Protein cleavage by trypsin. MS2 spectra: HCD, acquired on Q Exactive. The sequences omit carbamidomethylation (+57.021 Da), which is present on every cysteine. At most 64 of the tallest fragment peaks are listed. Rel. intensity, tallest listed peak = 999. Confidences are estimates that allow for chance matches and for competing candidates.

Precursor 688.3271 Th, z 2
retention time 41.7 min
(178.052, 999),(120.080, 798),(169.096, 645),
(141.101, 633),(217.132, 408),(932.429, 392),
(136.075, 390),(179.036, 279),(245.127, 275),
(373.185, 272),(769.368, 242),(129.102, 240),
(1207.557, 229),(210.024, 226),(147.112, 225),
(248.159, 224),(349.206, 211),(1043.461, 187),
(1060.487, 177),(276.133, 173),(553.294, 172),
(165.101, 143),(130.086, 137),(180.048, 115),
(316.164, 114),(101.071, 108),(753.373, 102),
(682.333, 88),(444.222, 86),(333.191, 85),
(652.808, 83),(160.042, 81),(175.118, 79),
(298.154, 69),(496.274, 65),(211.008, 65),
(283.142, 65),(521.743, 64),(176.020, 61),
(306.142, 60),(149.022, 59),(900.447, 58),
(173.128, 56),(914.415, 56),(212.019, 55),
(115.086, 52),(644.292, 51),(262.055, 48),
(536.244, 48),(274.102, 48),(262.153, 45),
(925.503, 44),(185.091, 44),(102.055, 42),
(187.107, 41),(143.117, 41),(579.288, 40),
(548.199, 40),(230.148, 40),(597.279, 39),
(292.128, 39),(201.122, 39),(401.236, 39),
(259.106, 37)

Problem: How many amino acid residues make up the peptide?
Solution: 12 residues long.

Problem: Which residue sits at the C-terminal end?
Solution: Lysine (K).

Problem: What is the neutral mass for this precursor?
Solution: From (m/z − 1.00728) × 2 we get 1374.640 Da.

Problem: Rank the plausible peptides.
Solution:
* APFQYSEGFTTK [99%]

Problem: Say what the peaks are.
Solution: immonium Q 101.071, immonium E 102.055, immonium F 120.080, y1-H2O 129.102, y1-NH3 130.086, immonium Y 136.075, a2 141.101, y1 147.112, b2 169.096, int. PF-CO 217.132, y2-H2O 230.148, int. PF 245.127, y2 248.159, int. SEG 274.102, int. FQ 276.133, int. QY 292.128, b3-H2O 298.154, int. GFT 306.142, b3 316.164, y3 349.206, int. PFQ 373.185, b4 444.222, y4 496.274, y9-H2O++ 521.743, int. PFQY 536.244, y5 553.294, y11-NH3++ 644.292, y11++ 652.808, y6 682.333, y7 769.368, y8-H2O 914.415, y8 932.429, y9-NH3 1043.461, y9 1060.487, y10 1207.557

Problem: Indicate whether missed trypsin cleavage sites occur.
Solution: Zero.